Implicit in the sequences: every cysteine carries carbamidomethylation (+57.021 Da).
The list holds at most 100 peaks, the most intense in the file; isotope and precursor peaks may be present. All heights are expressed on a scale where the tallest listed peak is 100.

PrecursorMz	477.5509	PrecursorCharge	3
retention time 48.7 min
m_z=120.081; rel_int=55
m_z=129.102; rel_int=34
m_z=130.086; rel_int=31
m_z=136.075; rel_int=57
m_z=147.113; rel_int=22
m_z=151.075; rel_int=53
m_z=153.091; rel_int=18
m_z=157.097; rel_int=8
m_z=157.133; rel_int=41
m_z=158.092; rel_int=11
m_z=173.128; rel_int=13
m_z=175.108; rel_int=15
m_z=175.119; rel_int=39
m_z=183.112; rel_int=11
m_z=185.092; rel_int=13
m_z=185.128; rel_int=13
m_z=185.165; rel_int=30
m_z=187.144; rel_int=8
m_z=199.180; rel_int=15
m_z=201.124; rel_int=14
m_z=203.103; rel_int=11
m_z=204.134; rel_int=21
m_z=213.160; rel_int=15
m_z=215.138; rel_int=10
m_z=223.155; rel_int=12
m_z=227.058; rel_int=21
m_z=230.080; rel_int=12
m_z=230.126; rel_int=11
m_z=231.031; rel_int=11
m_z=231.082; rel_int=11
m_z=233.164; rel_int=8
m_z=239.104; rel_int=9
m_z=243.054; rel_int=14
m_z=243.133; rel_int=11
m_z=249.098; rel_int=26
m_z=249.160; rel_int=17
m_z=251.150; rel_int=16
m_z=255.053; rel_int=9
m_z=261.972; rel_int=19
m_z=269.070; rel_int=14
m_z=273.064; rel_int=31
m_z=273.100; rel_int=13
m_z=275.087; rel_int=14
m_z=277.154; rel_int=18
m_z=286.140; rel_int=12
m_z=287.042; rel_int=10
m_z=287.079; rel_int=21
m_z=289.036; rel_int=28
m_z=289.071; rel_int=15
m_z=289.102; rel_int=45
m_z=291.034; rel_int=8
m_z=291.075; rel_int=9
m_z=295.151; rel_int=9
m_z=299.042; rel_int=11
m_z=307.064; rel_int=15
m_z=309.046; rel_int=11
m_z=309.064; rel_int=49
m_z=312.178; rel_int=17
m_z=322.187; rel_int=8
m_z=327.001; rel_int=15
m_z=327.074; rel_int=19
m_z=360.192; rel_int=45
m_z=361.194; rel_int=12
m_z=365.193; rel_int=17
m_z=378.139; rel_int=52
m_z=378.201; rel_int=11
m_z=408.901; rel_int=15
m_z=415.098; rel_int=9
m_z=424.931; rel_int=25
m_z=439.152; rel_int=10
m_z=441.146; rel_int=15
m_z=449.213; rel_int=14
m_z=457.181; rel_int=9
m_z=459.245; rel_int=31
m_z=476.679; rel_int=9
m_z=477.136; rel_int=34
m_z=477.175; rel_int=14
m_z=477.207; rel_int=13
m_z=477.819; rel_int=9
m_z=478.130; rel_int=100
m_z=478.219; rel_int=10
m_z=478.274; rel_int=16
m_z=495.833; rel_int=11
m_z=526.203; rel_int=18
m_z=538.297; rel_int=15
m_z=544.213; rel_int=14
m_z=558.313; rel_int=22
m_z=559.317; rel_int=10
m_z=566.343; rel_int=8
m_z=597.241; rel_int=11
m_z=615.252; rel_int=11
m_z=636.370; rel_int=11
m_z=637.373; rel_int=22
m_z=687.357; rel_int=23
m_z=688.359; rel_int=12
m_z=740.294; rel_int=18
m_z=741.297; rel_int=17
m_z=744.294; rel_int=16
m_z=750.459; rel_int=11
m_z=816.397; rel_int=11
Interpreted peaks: Imm-F (120.08); y1-NH3 (158.09); y1 (175.12); y3²⁺ (230.13); y2-NH3 (295.15); y2 (312.18); b4 (457.18); y3 (459.25); b5-H2O (526.20); b5 (544.21); y4 (558.31); y4+i (559.32); b6-H2O (597.24); b6 (615.25); y5 (687.36); y5+i (688.36); b7 (744.29); y6 (816.40)
Ranked matches:
1. HGDFSAEEVFHR: high
Modifications: none
Precursor error: -4.6 ppm
Intensity explained: 17%
Bond coverage: 8 of 11
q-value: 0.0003
Source protein: Transmembrane protein 43 (TMEM43, Q9BTV4)
Protein's organism: Homo sapiens
Stretches of unproven order: H1-F4

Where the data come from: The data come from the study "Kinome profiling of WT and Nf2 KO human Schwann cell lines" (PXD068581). Derived from Homo sapiens. The sample: strain: hTERT ipn02.3 2lambda Schwann cell line; material: cultured Schwann cells; genotype: NF2 knockout; clone: NF2 knockout clone 3; medium: DMEM with 10% fetal bovine serum; extract: multiplexed kinase inhibitor bead (MIB) enrichment. Digestion enzyme: trypsin. Mass spectrometer: Q Exactive HF. Fragmentation method: HCD.